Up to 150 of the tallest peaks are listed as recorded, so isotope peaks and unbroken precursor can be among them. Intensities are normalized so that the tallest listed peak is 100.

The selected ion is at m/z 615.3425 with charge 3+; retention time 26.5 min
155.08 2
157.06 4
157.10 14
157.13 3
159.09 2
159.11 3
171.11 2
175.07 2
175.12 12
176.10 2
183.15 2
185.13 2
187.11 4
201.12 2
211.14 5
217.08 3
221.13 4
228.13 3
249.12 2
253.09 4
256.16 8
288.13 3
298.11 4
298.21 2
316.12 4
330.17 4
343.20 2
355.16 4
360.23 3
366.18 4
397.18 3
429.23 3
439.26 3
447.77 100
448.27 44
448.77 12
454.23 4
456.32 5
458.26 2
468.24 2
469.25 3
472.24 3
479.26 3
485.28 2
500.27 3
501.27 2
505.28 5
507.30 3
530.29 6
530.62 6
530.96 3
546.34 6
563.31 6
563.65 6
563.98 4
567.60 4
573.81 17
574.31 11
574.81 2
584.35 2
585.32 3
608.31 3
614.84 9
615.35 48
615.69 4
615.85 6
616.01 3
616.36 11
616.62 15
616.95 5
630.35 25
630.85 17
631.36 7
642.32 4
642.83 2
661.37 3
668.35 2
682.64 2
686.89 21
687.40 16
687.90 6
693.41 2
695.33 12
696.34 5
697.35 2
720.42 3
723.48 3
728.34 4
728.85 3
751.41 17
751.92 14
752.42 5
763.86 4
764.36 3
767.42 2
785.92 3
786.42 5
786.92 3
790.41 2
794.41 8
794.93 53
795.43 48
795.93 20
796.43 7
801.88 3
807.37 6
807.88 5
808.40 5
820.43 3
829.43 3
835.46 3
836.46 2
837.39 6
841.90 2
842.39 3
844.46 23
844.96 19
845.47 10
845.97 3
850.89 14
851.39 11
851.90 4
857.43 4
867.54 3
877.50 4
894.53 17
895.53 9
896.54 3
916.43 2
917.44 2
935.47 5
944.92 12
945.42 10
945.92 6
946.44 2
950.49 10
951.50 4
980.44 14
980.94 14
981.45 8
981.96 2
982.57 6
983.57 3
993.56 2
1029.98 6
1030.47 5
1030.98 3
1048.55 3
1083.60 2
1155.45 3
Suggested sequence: GVVSEIIHDPGRGAPLAR
Reliability: 0.99
PTMs: none | Formula: C80H134N26O24 | Monoisotopic mass: 1843.0064 Da | Intensity explained: 61% | Observed mass: 1843.006 Da | Order not fixed by the main ion series: G1-V2, P10-R12, G13-A17
Assignments:
447.77,y9++
794.93,y15++
795.43,y15++ 13C
448.27,y9++ 13C
630.35,y12++
844.46,y16++
686.89,y13++
795.93,y15++ 13C2
844.96,y16++ 13C
894.53,y9
630.85,y12++ 13C
573.81,y11++
751.41,y14++
687.40,y13++ 13C
157.10,b2
751.92,y14++ 13C
175.12,y1
448.77,y9++ 13C2
574.31,y11++ 13C
950.49,b9
845.47,y16++ 13C2
895.53,y9 13C
256.16,b3
796.43,y15++ 13C3
631.36,y12++ 13C2
687.90,y13++ 13C2
563.65,y16+++ 13C
563.31,y16+++
530.62,y15+++ 13C
530.29,y15+++
752.42,y14++ 13C2
505.28,y10++
786.42,y15-NH3++
211.14,internal PL
951.50,b9 13C
563.98,y16+++ 13C2
253.09,internal HD
187.11,internal VS
877.50,y9-NH3
330.17,internal SEI
366.18,internal IHD
454.23,b5-H2O
472.24,b5
217.08,internal SE
439.26,y9-NH3++
585.32,b6
845.97,y16++ 13C3
785.92,y15-H2O++
157.13,internal LA-CO
786.92,y15-NH3++ 13C
835.46,b8
896.54,y9 13C2
479.26,internal IIHD
159.11,internal VS-CO
530.96,y15+++ 13C2
185.13,internal LA
155.08,internal PG
836.46,b8 13C
574.81,y11++ 13C2
584.35,y6
183.15,internal PL-CO
343.20,b4

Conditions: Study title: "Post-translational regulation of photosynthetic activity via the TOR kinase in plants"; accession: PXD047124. Sampled organism(s): Nicotiana benthamiana. The sample was digested using trypsin. The peptide ions were fragmented by HCD; the mass spectrometer was Q Exactive.